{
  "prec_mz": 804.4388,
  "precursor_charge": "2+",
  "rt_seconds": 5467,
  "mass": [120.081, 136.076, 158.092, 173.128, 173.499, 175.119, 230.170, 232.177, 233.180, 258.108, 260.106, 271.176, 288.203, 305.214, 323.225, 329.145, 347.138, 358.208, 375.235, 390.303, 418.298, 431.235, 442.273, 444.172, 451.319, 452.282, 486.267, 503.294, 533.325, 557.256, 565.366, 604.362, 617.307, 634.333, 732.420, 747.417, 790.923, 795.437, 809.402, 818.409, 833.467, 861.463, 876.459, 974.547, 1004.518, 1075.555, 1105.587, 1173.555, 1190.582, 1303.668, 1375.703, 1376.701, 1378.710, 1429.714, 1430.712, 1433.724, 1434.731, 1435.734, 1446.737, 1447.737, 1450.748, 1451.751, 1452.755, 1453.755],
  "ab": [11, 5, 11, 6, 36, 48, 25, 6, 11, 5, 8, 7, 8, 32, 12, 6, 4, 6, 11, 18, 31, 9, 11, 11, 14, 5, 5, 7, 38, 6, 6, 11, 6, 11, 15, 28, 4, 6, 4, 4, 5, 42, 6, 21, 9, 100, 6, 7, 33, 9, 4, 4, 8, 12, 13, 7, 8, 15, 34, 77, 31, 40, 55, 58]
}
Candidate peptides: {"[+304.2071]-IDAQEIMQSLR": "99%"}
Mass error: -2.7 ppm; Intensity explained: 50%; Cleavages seen: 10 of 10; Precursor neutral mass: 1606.863 Da
Peak assignments:
mz,ion
175.119,y1
288.203,y2
375.235,y3
503.294,y4
634.333,y5
747.417,y6
876.459,y7
1004.518,y8
1075.555,y9
1190.582,y10
418.298,b1
533.325,b2
604.362,b3
732.420,b4
861.463,b5
974.547,b6
1105.587,b7
158.092,y1-NH3
271.176,y2-NH3
358.208,y3-NH3
486.267,y4-NH3
617.307,y5-NH3
1173.555,y10-NH3
390.303,a1
833.467,a5
795.437,precursor-H2O 2+
258.108,int QE
260.106,int MQ
329.145,int AQE
347.138,int MQS
444.172,int DAQE
305.214,whole tag

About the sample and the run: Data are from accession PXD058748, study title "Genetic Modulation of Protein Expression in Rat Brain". The origin of the sample is Rattus norvegicus. Sample details: material: whole brain. Digestion: trypsin. Peptides were fragmented with HCD and the spectra were recorded on Orbitrap Fusion.